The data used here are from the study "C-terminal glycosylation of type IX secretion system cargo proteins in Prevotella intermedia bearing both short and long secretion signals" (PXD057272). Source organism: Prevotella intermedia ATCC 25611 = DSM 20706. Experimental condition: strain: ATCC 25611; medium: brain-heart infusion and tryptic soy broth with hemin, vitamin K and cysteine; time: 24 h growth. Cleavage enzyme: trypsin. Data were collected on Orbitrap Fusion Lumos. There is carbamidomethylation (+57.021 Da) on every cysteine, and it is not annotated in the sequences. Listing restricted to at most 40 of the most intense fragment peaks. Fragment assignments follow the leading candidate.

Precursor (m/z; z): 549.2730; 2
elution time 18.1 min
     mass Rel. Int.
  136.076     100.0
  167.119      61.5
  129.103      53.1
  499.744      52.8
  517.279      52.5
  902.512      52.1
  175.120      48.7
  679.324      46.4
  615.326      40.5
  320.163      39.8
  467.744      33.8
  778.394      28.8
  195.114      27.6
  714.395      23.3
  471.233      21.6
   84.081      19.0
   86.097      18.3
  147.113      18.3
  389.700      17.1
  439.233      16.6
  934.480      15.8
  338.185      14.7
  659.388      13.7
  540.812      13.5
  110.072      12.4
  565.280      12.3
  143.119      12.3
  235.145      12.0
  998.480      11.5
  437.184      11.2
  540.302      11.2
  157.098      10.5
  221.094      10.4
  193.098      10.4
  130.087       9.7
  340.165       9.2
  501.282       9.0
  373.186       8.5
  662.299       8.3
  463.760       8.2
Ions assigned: 175.120 = y1, 437.184 = y3, 565.280 = y4, 679.324 = y5, 340.165 = y5^2, 778.394 = y6, 389.700 = y6^2, 471.233 = y7^2, 998.480 = y8, 499.744 = y8^2, 157.098 = b2, 320.163 = b3, 373.186 = y3-CH4SO, 501.282 = y4-CH4SO, 615.326 = y5-CH4SO, 662.299 = y5-NH3, 714.395 = y6-CH4SO, 439.233 = y7-CH4SO^2, 934.480 = y8-CH4SO, 467.744 = y8-CH4SO^2, 129.103 = a2, 517.279 = precursor-CH4SO^2, 193.098 = internal GY-CO, 221.094 = internal GY, 84.081 = immonium K-NH3, 136.076 = immonium Y
Best candidate: VGYVNKM(+15.99)DR
Est. probability: 99%
Calculated mass: 1096.5335 Da; Error: -1.9 ppm; Share of listed intensity explained: 71%; Bond coverage: 7 of 8; Protein match: Elongation factor G (fusA, A0A0S3UJJ2); Protein positions: 134-142; Taxon: Prevotella intermedia; Stretches of unproven order: M7-D8